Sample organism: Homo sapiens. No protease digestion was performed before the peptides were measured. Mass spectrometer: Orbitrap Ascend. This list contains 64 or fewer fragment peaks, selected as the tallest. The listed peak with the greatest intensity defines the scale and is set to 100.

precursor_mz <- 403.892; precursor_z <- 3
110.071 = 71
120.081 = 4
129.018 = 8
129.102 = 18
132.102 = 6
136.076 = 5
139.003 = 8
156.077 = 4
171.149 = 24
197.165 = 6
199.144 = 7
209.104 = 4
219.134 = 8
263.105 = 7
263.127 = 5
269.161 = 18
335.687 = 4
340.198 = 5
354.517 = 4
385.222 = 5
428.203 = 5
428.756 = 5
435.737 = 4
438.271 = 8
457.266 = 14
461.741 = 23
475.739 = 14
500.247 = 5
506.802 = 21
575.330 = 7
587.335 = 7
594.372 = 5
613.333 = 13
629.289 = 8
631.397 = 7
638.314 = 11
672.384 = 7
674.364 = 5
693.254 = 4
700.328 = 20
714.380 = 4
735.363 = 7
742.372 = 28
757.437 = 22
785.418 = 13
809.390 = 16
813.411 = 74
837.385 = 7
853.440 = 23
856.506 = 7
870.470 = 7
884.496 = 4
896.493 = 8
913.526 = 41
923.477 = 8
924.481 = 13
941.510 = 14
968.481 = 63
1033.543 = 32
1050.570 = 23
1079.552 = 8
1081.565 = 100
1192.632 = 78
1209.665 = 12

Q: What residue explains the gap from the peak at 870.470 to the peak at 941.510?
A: The difference is 71.040, which corresponds to alanine (A), residue mass 71.037.

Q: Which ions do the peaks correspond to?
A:
  132.102 y1
  269.161 y2
  340.198 y3
  428.203 y7 2+
  968.481 y8
  1081.565 y9
  870.470 b7
  435.737 b7 2+
  941.510 b8
  837.385 y7-H2O
  475.739 y8-H2O 2+
  853.440 b7-NH3
  924.481 b8-NH3
  1209.665 p
  385.222 internal LRD
  500.247 internal LRDD
  110.071 imm H

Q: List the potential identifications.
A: KLLRDDEAHL
Probability correct: 99%
Other contenders: none
Looks chimeric with: VVVGVYRPPPK, 3+, precursor 404.25. Ions: b2 199.144, y4 438.271, y5 594.372, y6 757.437, y7 856.506, y8 913.526